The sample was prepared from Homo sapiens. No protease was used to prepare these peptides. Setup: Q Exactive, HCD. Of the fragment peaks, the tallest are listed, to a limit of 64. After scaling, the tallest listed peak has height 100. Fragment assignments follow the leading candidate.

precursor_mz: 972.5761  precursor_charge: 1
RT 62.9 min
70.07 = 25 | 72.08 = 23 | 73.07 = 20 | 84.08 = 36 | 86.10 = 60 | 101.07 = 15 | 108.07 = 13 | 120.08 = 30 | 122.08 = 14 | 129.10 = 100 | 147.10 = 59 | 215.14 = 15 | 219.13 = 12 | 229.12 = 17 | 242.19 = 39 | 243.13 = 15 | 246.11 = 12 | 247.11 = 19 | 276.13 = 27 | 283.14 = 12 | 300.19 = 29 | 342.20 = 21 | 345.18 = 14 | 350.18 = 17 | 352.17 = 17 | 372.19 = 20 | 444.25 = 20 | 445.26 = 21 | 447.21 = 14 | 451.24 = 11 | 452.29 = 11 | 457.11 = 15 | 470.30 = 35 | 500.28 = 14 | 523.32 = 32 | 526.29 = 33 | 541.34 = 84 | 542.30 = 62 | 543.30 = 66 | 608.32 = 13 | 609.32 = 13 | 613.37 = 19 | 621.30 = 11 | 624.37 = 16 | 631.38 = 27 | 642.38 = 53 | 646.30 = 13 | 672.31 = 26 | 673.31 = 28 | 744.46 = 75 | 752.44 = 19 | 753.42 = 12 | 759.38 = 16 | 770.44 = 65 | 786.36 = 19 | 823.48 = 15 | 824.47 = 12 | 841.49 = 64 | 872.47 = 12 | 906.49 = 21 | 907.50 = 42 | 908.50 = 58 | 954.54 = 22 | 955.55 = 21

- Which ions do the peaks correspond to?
  y6 631.38 | y7 744.46 | b2 229.12 | b3 342.20 | b4 470.30 | b5 541.34 | b6 642.38 | b7 770.44 | b8 841.49 | y6-18 613.37 | b4-18 452.29 | b5-18 523.32 | b6-18 624.37 | b7-18 752.44 | b7-17 753.42 | b8-18 823.48 | parent-17 955.55 | internal-ATQA 372.19 | immonium K-17 84.08 | immonium L/I 86.10 | immonium Q 101.07

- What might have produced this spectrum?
  LDLKATQAL
Confidence: 99%

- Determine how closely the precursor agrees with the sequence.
  The calculated m/z is 972.5724, so the error is +3.8 ppm.